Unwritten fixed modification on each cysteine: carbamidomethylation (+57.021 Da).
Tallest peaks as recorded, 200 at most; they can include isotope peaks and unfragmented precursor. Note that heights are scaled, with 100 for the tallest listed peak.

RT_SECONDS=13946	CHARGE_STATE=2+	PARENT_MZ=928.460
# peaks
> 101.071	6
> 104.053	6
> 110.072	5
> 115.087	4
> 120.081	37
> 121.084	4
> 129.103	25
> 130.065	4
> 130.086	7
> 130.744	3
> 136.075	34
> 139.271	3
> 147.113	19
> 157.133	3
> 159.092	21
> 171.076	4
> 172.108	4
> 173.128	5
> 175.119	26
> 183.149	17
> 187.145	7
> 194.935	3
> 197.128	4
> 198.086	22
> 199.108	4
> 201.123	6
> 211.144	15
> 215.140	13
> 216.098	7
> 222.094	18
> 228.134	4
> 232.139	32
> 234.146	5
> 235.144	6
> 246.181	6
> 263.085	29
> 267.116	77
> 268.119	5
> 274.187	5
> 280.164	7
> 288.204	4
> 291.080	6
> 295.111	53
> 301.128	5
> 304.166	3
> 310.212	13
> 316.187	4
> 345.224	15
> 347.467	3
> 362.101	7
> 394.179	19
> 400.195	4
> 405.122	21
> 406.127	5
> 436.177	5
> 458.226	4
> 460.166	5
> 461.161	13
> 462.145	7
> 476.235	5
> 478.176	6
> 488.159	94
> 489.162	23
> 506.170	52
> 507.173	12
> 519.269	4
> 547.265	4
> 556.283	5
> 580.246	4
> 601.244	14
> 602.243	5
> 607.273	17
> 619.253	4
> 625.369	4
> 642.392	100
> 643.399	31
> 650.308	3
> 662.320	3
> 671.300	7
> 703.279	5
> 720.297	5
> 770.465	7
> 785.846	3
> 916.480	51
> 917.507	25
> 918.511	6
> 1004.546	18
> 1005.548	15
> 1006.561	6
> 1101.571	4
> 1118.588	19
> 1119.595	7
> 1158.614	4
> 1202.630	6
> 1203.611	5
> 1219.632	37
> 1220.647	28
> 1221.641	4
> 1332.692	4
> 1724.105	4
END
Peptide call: CFN(deam)TLTNSFQPSLLGR
Assignment confidence: 0.85
Competing matches: CFNTLTNSFQPSLLGR via the M+1 peak (confidence 0.05)
Chemical formula: C81H126N22O26S
Intensity explained: 36%
Backbone bonds with an ion: 8 of 15
Taxon: Homo sapiens
Precursor neutral mass: 1854.905 Da
Stretches of unproven order: C1-L5, F9-Q10, P11-L13
Fragment matches, taking the likeliest candidate: 101.071 is immonium Q, 120.081 is immonium F, 121.084 is immonium F iso1, 175.119 is y1+, 232.139 is y2+, 316.187 is int. TLT, 345.224 is y3+, 405.122 is b3-H2O+, 406.127 is b3-H2O+ iso1, 506.170 is b4-H2O+, 507.173 is b4-H2O+ iso1, 619.253 is b5-H2O+, 625.369 is y6-NH3+, 642.392 is y6+, 643.399 is y6+ iso1, 720.297 is b6-H2O+, 917.507 is y8+, 918.511 is y8+ iso1, 1004.546 is y9+, 1005.548 is y9+ iso1, 1101.571 is y10-NH3+, 1118.588 is y10+, 1119.595 is y10+ iso1, 1202.630 is y11-NH3+, 1219.632 is y11+

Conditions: Derived from Homo sapiens. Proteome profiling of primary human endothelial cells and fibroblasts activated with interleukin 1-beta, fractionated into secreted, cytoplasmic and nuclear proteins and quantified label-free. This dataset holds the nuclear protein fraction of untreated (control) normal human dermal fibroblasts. Conditions of this sample: material: primary fibroblasts; treatment: untreated control; extract: nuclear protein fraction; method: LC-MS/MS Q Exactive, data-dependent, label-free. The peptides come from proteins digested with trypsin. Fragmentation technique: HCD.